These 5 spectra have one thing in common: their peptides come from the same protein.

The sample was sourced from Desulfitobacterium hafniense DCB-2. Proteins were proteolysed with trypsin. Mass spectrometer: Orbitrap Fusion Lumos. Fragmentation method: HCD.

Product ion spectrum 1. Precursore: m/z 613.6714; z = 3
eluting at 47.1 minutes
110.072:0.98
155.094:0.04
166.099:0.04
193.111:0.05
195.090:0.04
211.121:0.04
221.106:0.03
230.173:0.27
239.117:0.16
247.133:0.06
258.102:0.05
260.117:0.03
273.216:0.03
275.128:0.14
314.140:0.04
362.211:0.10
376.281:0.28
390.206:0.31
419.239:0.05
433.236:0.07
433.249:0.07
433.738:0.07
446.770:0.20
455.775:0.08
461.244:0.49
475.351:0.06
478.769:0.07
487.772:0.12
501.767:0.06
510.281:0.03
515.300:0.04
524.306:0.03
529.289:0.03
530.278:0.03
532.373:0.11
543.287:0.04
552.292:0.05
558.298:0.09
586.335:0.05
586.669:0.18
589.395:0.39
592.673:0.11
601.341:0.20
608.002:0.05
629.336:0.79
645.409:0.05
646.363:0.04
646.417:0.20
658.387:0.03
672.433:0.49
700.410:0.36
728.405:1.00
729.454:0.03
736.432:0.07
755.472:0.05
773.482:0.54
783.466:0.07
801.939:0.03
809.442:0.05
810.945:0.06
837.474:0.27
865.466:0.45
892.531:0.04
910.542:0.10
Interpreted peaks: {"376.281": "y(1)+ +K[TMT6plex]", "475.351": "y(2)+ +V", "532.373": "y(3)+ +G", "589.395": "y(4)+ +G", "736.432": "y(5)+ +M[Oxidation]", "837.474": "y(6)+ +T", "419.239": "y(6)++", "487.772": "y(7)++ +H", "390.206": "b(1)+ +[TMT6plex]-C[Carbamidomethyl]", "461.244": "b(2)+ +A", "558.298": "b(3)+ +P", "629.336": "b(4)+ +A", "728.405": "b(5)+ +V", "865.466": "b(6)+ +H", "433.236": "b(6)++", "501.767": "b(7)++ +H", "552.292": "b(8)++ +T", "672.433": "y(5)-CH4SO+", "773.482": "y(6)-CH4SO+", "910.542": "y(7)-CH4SO+", "455.775": "y(7)-CH4SO++", "478.769": "y(7)-H2O++", "543.287": "b(8)-H2O++", "362.211": "a(1)+", "433.249": "a(2)+", "601.341": "a(4)+", "700.410": "a(5)+", "608.002": "p-NH3+++", "211.121": "internal HT-CO", "221.106": "internal HT-H2O", "239.117": "internal HT", "247.133": "internal HH-CO", "275.128": "internal HH", "110.072": "H immonium", "230.173": "whole tag", "433.738": "b(6)++ 13C"}
Sequence: [TMT6plex]-C[Carbamidomethyl]APAVHHTM[Oxidation]GGVK[TMT6plex] [0.99]

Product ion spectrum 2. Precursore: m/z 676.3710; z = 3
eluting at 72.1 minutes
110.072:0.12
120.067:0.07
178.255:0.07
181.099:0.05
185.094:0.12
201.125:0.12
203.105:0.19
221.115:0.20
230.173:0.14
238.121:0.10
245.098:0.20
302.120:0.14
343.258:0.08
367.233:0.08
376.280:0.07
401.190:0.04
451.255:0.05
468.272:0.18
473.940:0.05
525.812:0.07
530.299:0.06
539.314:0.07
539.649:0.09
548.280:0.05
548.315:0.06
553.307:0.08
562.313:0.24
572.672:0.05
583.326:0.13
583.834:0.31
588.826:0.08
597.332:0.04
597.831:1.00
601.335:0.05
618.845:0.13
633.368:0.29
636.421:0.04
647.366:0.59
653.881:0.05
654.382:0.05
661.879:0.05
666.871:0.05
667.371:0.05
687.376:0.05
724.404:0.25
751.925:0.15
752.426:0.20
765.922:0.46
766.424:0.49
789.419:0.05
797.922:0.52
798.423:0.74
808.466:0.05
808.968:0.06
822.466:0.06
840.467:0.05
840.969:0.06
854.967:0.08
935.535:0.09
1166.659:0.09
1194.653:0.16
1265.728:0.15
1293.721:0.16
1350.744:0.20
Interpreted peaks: {"120.067": "y(1)+ +T", "221.115": "y(2)+ +T", "343.258": "b(1)+ +[TMT6plex]-I", "636.421": "b(3)+ +HR", "935.535": "b(6)+ +PSD", "468.272": "b(6)++", "562.313": "b(8)++ +TS", "1194.653": "b(9)+ +A", "597.831": "b(9)++", "1293.721": "b(10)+ +V", "647.366": "b(10)++", "1350.744": "b(11)+ +G", "724.404": "b(12)++ +P", "797.922": "b(13)++ +M[Oxidation]", "203.105": "y(2)-H2O+", "553.307": "b(8)-H2O++", "588.826": "b(9)-H2O++", "666.871": "b(11)-H2O++", "1166.659": "a(9)+", "1265.728": "a(10)+", "185.094": "internal PS", "201.125": "internal VT", "245.098": "internal PM[Oxidation]", "302.120": "internal GPM[Oxidation]", "401.190": "internal VGPM[Oxidation]", "110.072": "H immonium", "230.173": "whole tag", "667.371": "b(11)-H2O++ 13C", "798.423": "b(13)++ 13C"}
Sequence: [TMT6plex]-IHRPSDTSAVGPM[Oxidation]LVTT [0.98]

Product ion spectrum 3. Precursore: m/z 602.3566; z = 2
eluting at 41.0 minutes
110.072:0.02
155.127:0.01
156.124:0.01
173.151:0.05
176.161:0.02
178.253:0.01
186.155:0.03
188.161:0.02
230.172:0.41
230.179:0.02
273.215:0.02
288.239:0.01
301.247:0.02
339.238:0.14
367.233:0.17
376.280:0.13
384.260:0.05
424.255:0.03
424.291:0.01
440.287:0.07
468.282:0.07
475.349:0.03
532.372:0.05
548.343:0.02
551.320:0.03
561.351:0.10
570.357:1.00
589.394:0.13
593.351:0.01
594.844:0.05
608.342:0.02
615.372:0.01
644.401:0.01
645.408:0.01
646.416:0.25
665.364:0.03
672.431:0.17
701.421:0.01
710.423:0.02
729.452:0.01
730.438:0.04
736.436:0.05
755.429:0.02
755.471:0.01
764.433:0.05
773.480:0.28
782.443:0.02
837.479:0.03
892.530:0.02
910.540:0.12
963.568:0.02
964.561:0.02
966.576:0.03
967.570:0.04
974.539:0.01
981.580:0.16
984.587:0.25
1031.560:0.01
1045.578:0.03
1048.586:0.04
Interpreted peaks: {"376.280": "y(1)+ +K[TMT6plex]", "475.349": "y(2)+ +V", "532.372": "y(3)+ +G", "589.394": "y(4)+ +G", "736.436": "y(5)+ +M[Oxidation]", "837.479": "y(6)+ +T", "367.233": "b(1)+ +[TMT6plex]-H", "468.282": "b(2)+ +T", "672.431": "y(5)-CH4SO+", "773.480": "y(6)-CH4SO+", "551.320": "b(3)-CH4SO+", "608.342": "b(4)-CH4SO+", "665.364": "b(5)-CH4SO+", "764.433": "b(6)-CH4SO+", "339.238": "a(1)+", "440.287": "a(2)+", "570.357": "p-CH4SO++", "593.351": "p-H2O++", "110.072": "H immonium", "230.172": "whole tag"}
Sequence: [TMT6plex]-HTM[Oxidation]GGVK[TMT6plex] [0.99]

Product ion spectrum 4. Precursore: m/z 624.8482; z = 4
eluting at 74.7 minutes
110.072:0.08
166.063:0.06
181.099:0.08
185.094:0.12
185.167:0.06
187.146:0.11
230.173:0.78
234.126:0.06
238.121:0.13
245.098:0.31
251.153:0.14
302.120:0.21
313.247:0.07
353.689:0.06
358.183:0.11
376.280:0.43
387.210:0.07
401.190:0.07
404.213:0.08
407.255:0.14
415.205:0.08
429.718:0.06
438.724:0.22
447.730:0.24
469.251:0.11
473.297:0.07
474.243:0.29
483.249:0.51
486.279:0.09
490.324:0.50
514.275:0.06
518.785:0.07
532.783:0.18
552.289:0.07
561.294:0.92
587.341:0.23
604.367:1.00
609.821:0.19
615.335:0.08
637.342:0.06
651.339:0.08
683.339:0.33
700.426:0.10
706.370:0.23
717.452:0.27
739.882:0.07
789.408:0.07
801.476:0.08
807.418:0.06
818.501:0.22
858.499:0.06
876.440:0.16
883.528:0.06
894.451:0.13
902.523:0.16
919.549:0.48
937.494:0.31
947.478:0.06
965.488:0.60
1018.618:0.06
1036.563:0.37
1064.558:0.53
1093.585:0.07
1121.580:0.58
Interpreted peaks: {"376.280": "y(1)+ +K[TMT6plex]", "490.324": "y(2)+ +N", "604.367": "y(3)+ +N", "717.452": "y(4)+ +L", "818.501": "y(5)+ +T", "919.549": "y(6)+ +T", "1018.618": "y(7)+ +V", "251.153": "b(2)+ +IH", "407.255": "b(3)+ +R", "706.370": "b(6)+ +PSD", "353.689": "b(6)++", "807.418": "b(7)+ +T", "404.213": "b(7)++", "894.451": "b(8)+ +S", "447.730": "b(8)++", "965.488": "b(9)+ +A", "483.249": "b(9)++", "1064.558": "b(10)+ +V", "532.783": "b(10)++", "1121.580": "b(11)+ +G", "561.294": "b(11)++", "609.821": "b(12)++ +P", "683.339": "b(13)++ +M[Oxidation]", "739.882": "b(14)++ +L", "473.297": "y(2)-NH3+", "587.341": "y(3)-NH3+", "700.426": "y(4)-NH3+", "801.476": "y(5)-NH3+", "902.523": "y(6)-NH3+", "1036.563": "y(18)-H2O++", "876.440": "b(8)-H2O+", "438.724": "b(8)-H2O++", "947.478": "b(9)-H2O+", "474.243": "b(9)-H2O++", "552.289": "b(11)-H2O++", "937.494": "a(9)+", "1093.585": "a(11)+", "185.094": "internal PS", "245.098": "internal PM[Oxidation]", "302.120": "internal GPM[Oxidation]", "358.183": "internal PM[Oxidation]L", "401.190": "internal VGPM[Oxidation]", "415.205": "internal GPM[Oxidation]L", "110.072": "H immonium", "230.173": "whole tag"}
Sequence: IHRPSDTSAVGPM[Oxidation]LVTTLNNK[TMT6plex] [0.98]

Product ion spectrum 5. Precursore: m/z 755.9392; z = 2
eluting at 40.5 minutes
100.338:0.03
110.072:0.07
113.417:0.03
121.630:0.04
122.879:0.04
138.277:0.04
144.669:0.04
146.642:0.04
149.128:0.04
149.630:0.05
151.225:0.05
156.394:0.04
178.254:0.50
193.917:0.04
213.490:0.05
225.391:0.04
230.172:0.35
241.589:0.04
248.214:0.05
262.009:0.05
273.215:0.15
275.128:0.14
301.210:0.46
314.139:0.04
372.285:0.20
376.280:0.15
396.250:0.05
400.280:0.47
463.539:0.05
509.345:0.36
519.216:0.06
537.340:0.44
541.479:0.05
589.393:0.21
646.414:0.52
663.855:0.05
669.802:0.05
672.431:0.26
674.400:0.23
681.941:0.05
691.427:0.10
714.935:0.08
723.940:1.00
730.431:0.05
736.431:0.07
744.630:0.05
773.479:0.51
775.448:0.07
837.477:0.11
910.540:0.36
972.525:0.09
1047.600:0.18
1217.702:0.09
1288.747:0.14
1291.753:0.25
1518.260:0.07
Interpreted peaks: {"376.280": "y(1)+ +K[TMT6plex]", "589.393": "y(4)+ +GGV", "736.431": "y(5)+ +M[Oxidation]", "837.477": "y(6)+ +T", "301.210": "b(1)+ +[TMT6plex]-A", "400.280": "b(2)+ +V", "537.340": "b(3)+ +H", "674.400": "b(4)+ +H", "775.448": "b(5)+ +T", "672.431": "y(5)-CH4SO+", "773.479": "y(6)-CH4SO+", "910.540": "y(7)-CH4SO+", "1047.600": "y(8)-CH4SO+", "972.525": "b(8)-CH4SO+", "273.215": "a(1)+", "372.285": "a(2)+", "509.345": "a(3)+", "723.940": "p-CH4SO++", "110.072": "H immonium", "230.172": "whole tag"}
Sequence: [TMT6plex]-AVHHTM[Oxidation]GGVK[TMT6plex] [0.99]

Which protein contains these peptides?
Urocanate reductase (Dhaf_4309, B8FUP4).

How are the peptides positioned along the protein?
IHRPSDTSAVGPMLVTT (161-177), IHRPSDTSAVGPMLVTTLNNK (161-181), CAPAVHHTMGGVK (415-427), AVHHTMGGVK (418-427), HTMGGVK (421-427).

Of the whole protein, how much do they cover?
Of 598 residues, they cover 34 (6%).